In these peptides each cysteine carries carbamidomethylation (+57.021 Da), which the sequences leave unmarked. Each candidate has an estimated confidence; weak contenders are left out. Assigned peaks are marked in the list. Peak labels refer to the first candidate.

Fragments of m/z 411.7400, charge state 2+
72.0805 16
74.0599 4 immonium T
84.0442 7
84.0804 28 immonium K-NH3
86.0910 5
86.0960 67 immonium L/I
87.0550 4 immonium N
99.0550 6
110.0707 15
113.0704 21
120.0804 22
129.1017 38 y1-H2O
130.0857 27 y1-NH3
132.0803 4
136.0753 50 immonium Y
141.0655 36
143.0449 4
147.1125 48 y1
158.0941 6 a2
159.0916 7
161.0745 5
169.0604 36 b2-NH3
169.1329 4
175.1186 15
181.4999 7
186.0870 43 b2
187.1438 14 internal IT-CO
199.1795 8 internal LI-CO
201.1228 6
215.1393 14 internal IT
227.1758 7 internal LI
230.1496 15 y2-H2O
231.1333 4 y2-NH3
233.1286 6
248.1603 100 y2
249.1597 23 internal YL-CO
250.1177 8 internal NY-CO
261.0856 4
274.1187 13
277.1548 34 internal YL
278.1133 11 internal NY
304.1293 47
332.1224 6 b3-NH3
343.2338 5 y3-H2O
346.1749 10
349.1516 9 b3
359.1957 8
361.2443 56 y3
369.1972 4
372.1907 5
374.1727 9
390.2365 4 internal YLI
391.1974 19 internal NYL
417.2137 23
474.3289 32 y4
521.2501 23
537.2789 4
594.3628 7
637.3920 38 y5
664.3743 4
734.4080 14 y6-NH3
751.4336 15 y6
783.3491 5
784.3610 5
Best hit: ANYLITK
Estimated probability: 99%
Modifications: none | Calculated mass: 821.4647 Da | Mass error: +0.9 ppm | Share of listed intensity explained: 69% | Bond coverage: 6 of 6 | Neutral mass: 821.465 Da | Residues the ladder does not order: none

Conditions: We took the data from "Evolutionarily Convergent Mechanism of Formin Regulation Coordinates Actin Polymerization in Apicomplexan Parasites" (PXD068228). Species: Toxoplasma gondii ME49. Proteolytic enzyme: trypsin. Source instrument: Orbitrap Eclipse.